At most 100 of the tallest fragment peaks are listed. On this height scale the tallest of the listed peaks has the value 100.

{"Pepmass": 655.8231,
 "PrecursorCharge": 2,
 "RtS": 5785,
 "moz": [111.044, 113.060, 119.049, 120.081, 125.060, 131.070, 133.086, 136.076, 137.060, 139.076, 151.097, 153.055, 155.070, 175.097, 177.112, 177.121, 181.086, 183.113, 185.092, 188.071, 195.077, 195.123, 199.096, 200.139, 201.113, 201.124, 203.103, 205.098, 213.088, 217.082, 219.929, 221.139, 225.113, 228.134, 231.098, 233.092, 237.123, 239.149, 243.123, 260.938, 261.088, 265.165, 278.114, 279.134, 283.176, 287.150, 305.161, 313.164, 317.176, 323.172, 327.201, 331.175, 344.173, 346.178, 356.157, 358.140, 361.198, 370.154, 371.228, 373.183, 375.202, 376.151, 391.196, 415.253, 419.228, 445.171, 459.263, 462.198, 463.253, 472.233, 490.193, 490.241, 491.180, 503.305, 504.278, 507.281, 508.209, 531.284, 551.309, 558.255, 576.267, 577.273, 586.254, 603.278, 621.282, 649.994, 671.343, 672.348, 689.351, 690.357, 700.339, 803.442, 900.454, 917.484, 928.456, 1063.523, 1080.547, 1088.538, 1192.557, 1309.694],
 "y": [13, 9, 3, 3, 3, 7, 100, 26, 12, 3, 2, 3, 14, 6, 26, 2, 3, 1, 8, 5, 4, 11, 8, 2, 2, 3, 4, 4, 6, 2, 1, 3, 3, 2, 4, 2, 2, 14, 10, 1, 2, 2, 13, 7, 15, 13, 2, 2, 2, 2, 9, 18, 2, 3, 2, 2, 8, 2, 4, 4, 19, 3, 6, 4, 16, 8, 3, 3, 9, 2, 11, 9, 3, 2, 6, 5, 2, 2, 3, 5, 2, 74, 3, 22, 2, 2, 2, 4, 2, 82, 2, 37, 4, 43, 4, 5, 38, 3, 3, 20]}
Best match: ETYNLLSERW, 99%
Mods: none | Formula: C59H87N15O19 | Share of listed intensity explained: 47% | Cleavages seen: 8 of 9 | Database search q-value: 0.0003 | From protein: Ribonucleoside-diphosphate reductase large subunit (RRM1, P23921) | Precursor neutral mass: 1309.632 Da | Residues the ladder does not order: E1-T2
Labelled peaks:
690.357,y5+
577.273,y4+
917.484,y7+
1080.547,y8+
803.442,y6+
136.076,imm(Y)
603.278,b5-H2O+
278.114,YN internal
490.193,b4-H2O+
490.241,y3+
361.198,y2+
391.196,YNL internal
213.088,b2-H2O+
1063.523,y8-NH3+
672.348,y5-H2O+
203.103,a2+
373.183,SER internal
205.098,y1+
231.098,b2+
900.454,y7-NH3+
376.151,b3-H2O+
201.124,LS internal
491.180,b4-NH3+
1088.538,b9-H2O+
344.173,y2-NH3+
200.139,NL-CO internal
217.082,SE internal
508.209,b4+
621.282,b5+
472.233,y3-H2O+
228.134,NL internal
183.113,LS-H2O internal

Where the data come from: The specimen is from Homo sapiens. Recorded for this sample: material: primary tumor tissue (large intestine); clinical group: colorectal adenocarcinoma; extract: HLA class I peptides (W6/32 immunoprecipitation). These peptides were analyzed without prior protease digestion. MS/MS acquired on Orbitrap Ascend.